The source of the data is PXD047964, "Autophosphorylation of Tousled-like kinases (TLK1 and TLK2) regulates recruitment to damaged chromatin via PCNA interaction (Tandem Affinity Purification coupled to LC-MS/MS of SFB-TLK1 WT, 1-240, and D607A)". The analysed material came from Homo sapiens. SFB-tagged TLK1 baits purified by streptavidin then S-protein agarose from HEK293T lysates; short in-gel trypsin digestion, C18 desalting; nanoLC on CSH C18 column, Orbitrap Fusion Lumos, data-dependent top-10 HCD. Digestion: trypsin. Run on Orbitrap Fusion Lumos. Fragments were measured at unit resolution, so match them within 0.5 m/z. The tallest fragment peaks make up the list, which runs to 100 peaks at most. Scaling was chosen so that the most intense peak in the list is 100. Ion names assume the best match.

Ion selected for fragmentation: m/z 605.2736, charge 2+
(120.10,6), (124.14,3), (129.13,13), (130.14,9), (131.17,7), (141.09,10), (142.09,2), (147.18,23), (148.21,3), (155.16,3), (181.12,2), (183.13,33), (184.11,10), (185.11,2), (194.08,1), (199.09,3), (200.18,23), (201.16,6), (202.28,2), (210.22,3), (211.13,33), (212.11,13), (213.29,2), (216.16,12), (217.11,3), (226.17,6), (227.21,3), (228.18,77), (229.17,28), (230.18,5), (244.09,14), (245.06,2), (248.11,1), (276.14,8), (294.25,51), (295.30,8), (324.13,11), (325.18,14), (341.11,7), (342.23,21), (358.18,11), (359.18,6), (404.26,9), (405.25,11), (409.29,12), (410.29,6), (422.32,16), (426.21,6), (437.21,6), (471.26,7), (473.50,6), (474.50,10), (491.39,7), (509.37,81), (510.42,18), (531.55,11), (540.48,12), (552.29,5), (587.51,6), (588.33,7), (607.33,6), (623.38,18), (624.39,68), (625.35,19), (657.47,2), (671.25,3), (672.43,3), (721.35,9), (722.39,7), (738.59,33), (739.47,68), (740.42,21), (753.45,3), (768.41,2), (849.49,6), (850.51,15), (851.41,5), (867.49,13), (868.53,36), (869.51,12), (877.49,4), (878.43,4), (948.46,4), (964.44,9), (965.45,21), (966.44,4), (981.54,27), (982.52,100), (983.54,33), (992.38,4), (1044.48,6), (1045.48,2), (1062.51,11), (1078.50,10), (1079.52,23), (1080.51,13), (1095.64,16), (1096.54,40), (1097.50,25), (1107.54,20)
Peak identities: 120.10 immonium F | 129.13 y1-H2O | 147.18 y1 | 200.18 a2 | 210.22 b2-H2O | 211.13 b2-NH3 | 228.18 b2 | 294.25 y2 | 325.18 b3-NH3 | 342.23 b3 | 404.26 y3-H2O | 405.25 y3-NH3 | 422.32 y3 | 471.26 b4 | 491.39 y4-H2O | 509.37 y4 | 510.42 y4 M+1 | 607.33 y5-NH3 | 624.39 y5 | 625.35 y5 M+1 | 721.35 y6-H2O | 739.47 y6 | 740.42 y6 M+1 | 868.53 y7 | 869.51 y7 M+1 | 964.44 y8-H2O | 965.45 y8-NH3 | 966.44 y8-NH3 M+1 | 982.52 y8 | 983.54 y8 M+1 | 1078.50 y9-H2O | 1079.52 y9-NH3 | 1080.51 y9-NH3 M+1 | 1096.54 y9 | 1097.50 y9 M+1
Putative peptide: INNEDN[+0.9840]SQFK (very likely)
Modified residues: deamidation on N6 | Chemical formula: C50H76N14O21 | Calculated mass: 1208.5309 Da | Matched intensity: 64% | Backbone bonds with an ion: 9 of 9